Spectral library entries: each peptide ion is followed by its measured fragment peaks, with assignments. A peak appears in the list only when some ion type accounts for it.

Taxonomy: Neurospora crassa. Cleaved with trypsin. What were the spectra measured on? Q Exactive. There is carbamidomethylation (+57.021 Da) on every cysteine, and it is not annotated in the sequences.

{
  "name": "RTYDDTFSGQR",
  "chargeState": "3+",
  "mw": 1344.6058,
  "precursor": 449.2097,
  "mz_array": [101.0720,112.0880,120.0810,136.0760,158.0930,175.1200,360.1990,447.2340,536.2460,594.3010,651.2740],
  "intensity_array": [11,7,100,49,11,52,8,23,10,7,21],
  "assignment": ["immonium Q","immonium R-NH3","immonium F","immonium Y","y1-NH3","y1","y3","y4","b4","y5","b5"]
}
Match confidence: 0.99

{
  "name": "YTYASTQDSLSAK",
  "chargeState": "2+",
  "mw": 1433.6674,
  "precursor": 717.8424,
  "mz_array": [129.1030,130.0870,136.0760,147.1130,201.1240,207.1130,230.1150,235.1100,237.1240,247.1080,265.1190,305.1830,336.1580,410.1720,418.2700,505.2990,620.3280,731.3600,748.3860,849.4360,918.4490,936.4640,1007.5040,1170.5601],
  "intensity_array": [12,5,100,5,2,15,2,7,36,23,22,14,4,13,5,14,7,5,4,9,2,20,15,9],
  "assignment": ["y1-H2O","y1-NH3","immonium Y","y1","y2-NH3","int YA-CO","int TQ","int YA","a2","b2-H2O","b2","y3","int TYA","b3-H2O","y4","y5","y6","y7-NH3","y7","y8","y9-H2O","y9","y10","y11"]
}
Match confidence: 0.99

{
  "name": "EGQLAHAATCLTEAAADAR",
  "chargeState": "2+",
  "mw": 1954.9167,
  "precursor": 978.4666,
  "mz_array": [101.0710,110.0720,175.1190,181.1100,186.0890,209.1040,246.1570,297.1200,315.1300,499.2560,574.2980,608.3160,618.3020,636.3110,707.3580,729.3460,804.3810,917.4680,969.4650,1077.5031,1178.5530,1249.5920,1320.6210,1457.6860,1528.7130],
  "intensity_array": [19,36,42,11,14,25,100,28,26,12,15,13,14,20,19,10,17,11,10,15,22,49,44,29,12],
  "assignment": ["immonium Q","immonium H","y1","int AH-CO","int GQ","int AH","y2","b3-H2O","b3","b5","y6","a6","b6-H2O","b6","b7","y14(2+)","y8","y9","p-H2O(2+)","y10","y11","y12","y13","y14","y15"]
}
Match confidence: 0.99

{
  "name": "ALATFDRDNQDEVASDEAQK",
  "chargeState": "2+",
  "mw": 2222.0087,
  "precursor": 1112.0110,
  "mz_array": [129.1030,130.0870,147.1130,157.1340,185.1290,200.1030,203.0660,245.0770,256.1660,257.1610,258.1460,275.1720,316.1150,332.1090,346.2090,403.1470,457.2400,475.2540,590.2800,677.3100,679.8000,688.8040,748.3440,847.4140,890.4310,976.4570,1004.4730,1132.5330,1247.5649,1376.5970,1475.6730,1748.8010],
  "intensity_array": [63,36,48,40,42,28,24,32,20,52,100,41,22,23,70,24,33,53,37,52,21,33,48,26,26,11,20,12,80,77,43,35],
  "assignment": ["y1-H2O","y1-NH3","y1","a2","b2","int AQ","int SD","int DE","b3","y2-H2O","y2-NH3","y2","int DEA","int SDE","y3","int ASDE","y4-H2O","y4","y5","y6","b12-H2O(2+)","b12(2+)","y7","y8","b8","y9","b9","b10","b11","b12","b13","b16"]
}
Match confidence: 0.99